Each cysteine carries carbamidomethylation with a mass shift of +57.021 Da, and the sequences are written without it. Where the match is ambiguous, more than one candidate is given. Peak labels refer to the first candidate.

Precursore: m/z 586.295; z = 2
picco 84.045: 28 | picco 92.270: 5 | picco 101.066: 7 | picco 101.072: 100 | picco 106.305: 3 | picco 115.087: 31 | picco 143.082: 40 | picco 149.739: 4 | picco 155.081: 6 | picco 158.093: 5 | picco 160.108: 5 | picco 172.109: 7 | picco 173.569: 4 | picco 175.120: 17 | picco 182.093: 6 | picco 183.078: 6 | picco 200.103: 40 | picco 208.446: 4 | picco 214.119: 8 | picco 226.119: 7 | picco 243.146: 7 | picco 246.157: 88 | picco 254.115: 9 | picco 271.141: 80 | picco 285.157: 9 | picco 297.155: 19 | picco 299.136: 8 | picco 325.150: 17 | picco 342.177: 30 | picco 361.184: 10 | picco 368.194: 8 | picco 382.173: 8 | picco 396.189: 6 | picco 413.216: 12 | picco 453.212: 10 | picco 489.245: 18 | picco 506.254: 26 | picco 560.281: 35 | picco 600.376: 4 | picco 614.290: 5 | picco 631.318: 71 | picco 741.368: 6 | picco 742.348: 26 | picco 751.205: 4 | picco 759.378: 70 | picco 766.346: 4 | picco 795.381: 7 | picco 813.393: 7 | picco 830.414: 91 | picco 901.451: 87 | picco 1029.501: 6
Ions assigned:
y1 175.120
y2 246.157
y3 361.184
y4 489.245
y5 560.281
y6 631.318
y7 759.378
y8 830.414
y9 901.451
y10 1029.501
b2 143.082
b3 271.141
b4 342.177
b5 413.216
y1-17 158.093
y6-17 614.290
y7-18 741.368
y7-17 742.348
y8-17 813.393
y10-18^2 506.254
b3-17 254.115
b4-17 325.150
b5-17 396.189
a2 115.087
a3 243.146
int AQ-28 172.109
int AQ 200.103
imm Q-17 84.045
imm Q 101.072
Ranked matches: {"AAQAAQAAQDAR": "confident, 99%"}
Mods: none
Calculated mass: 1170.5741 Da
Matched intensity: 87%
Bond coverage: 10 of 11
Protein: 40S ribosomal protein S3 (FUG_LOCUS465452, A0A2H3HTA7)
Position in protein: 234-245
Stretches of unproven order: none

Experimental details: This sample is of Fusarium graminearum origin. The sample: extract: stress granule-enriched fraction. The peptides result from digestion with trypsin. The instrument used was Q Exactive.